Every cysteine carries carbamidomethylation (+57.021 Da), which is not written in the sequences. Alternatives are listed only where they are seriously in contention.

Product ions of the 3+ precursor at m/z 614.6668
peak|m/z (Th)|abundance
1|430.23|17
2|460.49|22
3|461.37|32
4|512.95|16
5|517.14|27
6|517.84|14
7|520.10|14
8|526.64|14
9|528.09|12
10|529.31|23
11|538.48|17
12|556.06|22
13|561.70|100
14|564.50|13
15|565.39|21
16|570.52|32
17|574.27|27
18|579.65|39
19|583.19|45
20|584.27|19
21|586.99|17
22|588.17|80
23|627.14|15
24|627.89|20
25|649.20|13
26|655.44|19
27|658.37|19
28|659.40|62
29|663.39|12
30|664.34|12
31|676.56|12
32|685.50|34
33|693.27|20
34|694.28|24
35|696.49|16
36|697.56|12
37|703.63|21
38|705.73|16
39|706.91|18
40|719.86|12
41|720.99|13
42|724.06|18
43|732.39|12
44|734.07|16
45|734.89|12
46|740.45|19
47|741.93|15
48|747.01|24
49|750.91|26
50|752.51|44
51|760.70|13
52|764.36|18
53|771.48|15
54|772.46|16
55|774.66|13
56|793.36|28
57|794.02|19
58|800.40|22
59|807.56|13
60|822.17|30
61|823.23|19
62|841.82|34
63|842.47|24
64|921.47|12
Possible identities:
1) EIVLTQSPTTIAASPGEK	99%
PTMs: none | Elemental formula: C80H136N20O29 | Monoisotopic mass: 1840.9782 Da | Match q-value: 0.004 | Source protein: Ig-like domain-containing protein (A0ABK0LTR0) | Taxon: Rattus norvegicus | Observed mass: 1840.979 Da | Residues whose order the peaks leave open: E1-I2, T5-Q6, S7-T10, P15-K18
Identified fragments:
* 430.23 = y4
* 517.14 = y5
* 588.17 = y6
* 659.40 = y7
* 772.46 = y8
* 579.65 = y12^2
* 694.28 = y14^2
* 750.91 = y15^2
* 800.40 = y16^2
* 627.89 = b12^2
* 663.39 = b13^2
* 706.91 = b14^2
* 583.19 = b11-18^2

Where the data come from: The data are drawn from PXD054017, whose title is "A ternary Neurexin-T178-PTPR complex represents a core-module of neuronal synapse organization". Organisms in this study: Mus musculus and Rattus norvegicus. Experimental condition: material: brain membrane fraction; genotype: HA-CBLN1 knock-in; treatment: affinity purification with anti-HA-CBLN1; method: Orbitrap Elite, CID top10. Enzyme used for proteolysis: trypsin. Fragment m/z values are accurate only to about 0.5.